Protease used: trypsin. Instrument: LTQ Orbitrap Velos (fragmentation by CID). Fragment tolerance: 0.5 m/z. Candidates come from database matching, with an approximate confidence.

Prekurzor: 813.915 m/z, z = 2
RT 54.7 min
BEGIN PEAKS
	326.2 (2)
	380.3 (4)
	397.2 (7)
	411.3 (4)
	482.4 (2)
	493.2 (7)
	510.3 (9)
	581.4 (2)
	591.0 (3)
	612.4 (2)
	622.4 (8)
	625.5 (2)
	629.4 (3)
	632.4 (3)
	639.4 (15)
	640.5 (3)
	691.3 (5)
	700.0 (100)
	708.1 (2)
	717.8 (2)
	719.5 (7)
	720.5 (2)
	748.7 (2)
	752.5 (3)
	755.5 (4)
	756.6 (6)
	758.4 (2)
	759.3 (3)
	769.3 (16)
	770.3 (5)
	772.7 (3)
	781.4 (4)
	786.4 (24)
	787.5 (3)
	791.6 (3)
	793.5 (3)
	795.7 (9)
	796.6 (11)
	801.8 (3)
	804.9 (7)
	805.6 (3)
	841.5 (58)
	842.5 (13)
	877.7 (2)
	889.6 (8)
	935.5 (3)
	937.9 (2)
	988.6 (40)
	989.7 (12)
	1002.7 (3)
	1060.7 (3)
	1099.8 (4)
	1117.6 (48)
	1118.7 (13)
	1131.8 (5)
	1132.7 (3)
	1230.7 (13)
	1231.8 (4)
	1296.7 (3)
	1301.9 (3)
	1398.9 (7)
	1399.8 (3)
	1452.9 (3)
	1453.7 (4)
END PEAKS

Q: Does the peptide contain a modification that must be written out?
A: No.

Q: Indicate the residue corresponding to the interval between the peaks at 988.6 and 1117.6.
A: Gap: 129.0 | Match: glutamate (E) | Residue mass: 129.0

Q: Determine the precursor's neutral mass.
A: It comes to 1625.815 Da, via (m/z − 1.00728) × 2.

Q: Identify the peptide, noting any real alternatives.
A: {"NNPAIEFPDNALGVR": "99%"}

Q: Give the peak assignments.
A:
  326.2 b_3
  380.3 b_4-NH3
  397.2 b_4
  482.4 a_5
  493.2 b_5-NH3
  510.3 b_5
  612.4 y_6-NH3
  622.4 b_6-NH3
  629.4 y_6
  639.4 b_6
  640.5 b_6 13C
  700.0 y_13++
  769.3 b_7-NH3
  770.3 b_7-NH3 13C
  786.4 b_7
  787.5 b_7 13C
  804.9 precursor-H2O++
  841.5 y_8
  842.5 y_8 13C
  988.6 y_9
  989.7 y_9 13C
  1117.6 y_10
  1118.7 y_10 13C
  1230.7 y_11
  1231.8 y_11 13C
  1296.7 b_12
  1398.9 y_13
  1399.8 y_13 13C
  1452.9 b_14

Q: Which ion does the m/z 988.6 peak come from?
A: m/z 988.6 is labelled y_9, which refers to the last 9 residues (FPDNALGVR), charge 1+.

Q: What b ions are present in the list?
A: b3, b4, b5, b6, b7, b12 and b14.

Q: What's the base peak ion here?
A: Ion y_13++ is the peak at m/z 700.0: the last 13 residues (PAIEFPDNALGVR), charge 2+.